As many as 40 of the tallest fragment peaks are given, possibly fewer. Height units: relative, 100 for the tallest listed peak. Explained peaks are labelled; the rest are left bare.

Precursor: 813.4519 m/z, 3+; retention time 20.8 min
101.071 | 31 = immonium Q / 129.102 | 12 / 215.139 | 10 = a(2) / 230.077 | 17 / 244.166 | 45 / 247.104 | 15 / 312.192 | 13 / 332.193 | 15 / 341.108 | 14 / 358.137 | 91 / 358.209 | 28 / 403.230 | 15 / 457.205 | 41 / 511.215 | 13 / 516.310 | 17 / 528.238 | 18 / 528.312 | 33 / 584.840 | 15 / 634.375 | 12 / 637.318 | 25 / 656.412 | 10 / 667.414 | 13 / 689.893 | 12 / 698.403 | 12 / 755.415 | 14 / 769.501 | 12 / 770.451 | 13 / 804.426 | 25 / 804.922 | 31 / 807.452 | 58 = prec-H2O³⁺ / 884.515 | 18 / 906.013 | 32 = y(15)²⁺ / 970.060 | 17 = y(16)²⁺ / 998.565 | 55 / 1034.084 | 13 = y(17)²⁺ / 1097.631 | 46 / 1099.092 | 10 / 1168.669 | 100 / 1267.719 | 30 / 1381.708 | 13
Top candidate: ELEQKAQIKRQEVIALEQER
Estimated probability: 0.60
Neutral mass: 2437.334 Da
Likely interfering peptide: DNQVAVNDLKAVNPK/2 at m/z 812.94, with b(2) 230.077, y(2) 244.166, b(3) 358.137, y(3) 358.209, b(4) 457.205, b(5) 528.238, y(5) 528.312, y(6) 656.412, y(8) 884.515, y(9) 998.565, y(10) 1097.631, y(11) 1168.669, b(13) 1381.708

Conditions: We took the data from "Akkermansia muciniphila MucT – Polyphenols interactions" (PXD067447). Sample: Akkermansia muciniphila ATCC BAA-835. Recorded for this sample: strain: MucT (ATCC BAA-835); material: cells; medium: basal medium; treatment: vehicle control; time: 12 h. The peptides come from proteins digested with trypsin. Instrument: Orbitrap Exploris 480 (fragmentation by HCD).